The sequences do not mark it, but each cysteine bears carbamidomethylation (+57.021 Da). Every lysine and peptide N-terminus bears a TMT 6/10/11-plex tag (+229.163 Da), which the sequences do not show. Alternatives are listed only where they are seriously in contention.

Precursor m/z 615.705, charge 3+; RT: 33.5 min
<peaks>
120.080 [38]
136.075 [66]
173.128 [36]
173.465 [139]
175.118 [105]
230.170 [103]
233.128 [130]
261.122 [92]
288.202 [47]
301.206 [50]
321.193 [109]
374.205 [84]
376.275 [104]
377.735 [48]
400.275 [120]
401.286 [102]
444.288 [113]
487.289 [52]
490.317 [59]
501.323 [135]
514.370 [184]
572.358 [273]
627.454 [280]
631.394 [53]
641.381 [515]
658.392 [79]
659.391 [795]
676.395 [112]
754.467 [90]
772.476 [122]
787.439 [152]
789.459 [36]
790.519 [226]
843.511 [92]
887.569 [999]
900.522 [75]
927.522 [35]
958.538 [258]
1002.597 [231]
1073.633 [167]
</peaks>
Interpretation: AVTASIADPYLLIIR
Probability correct: 0.99
Not ruled out: -
Elemental formula: C83[13C]4H146N19[15N]O23; Theoretical neutral mass: 1844.0974 Da; Matched intensity: 84%; Source protein: Protein CFT1 (CTHT_0058560, G0SCW0); Organism: Chaetomium thermophilum; Precursor neutral mass: 1844.093 Da; Order not fixed by the main ion series: none
Peak labels:
<peaks>
120.080 [38] <?>
136.075 [66] <imm Y>
173.128 [36] <?>
173.465 [139] <?>
175.118 [105] <y1+>
230.170 [103] <intact tag>
233.128 [130] <int. PY-CO>
261.122 [92] <int. PY>
288.202 [47] <y2+>
301.206 [50] <b1+>
321.193 [109] <?>
374.205 [84] <int. PYL>
376.275 [104] <?>
377.735 [48] <?>
400.275 [120] <b2+>
401.286 [102] <y3+>
444.288 [113] <y7++>
487.289 [52] <int. PYLL>
490.317 [59] <?>
501.323 [135] <b3+>
514.370 [184] <y4+>
572.358 [273] <b4+>
627.454 [280] <y5+>
631.394 [53] <a5+>
641.381 [515] <b5-H2O+>
658.392 [79] <?>
659.391 [795] <b5+>
676.395 [112] <?>
754.467 [90] <b6-H2O+>
772.476 [122] <b6+>
787.439 [152] <?>
789.459 [36] <?>
790.519 [226] <y6+>
843.511 [92] <b7+>
887.569 [999] <y7+>
900.522 [75] <?>
927.522 [35] <?>
958.538 [258] <b8+>
1002.597 [231] <y8+>
1073.633 [167] <y9+>
</peaks>

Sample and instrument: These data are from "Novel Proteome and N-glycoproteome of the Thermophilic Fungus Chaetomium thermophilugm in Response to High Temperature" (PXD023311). Sample species: Thermochaetoides thermophila. Recorded for this sample: strain: CGMCC 3.17990; material: mycelium; medium: CCM medium; time: 3 days growth; temperature: 30, 50 and 55 °C mixed in one TMT set; fraction: 5. The digesting enzyme was trypsin. Instrument: Q Exactive Plus (fragmentation by HCD).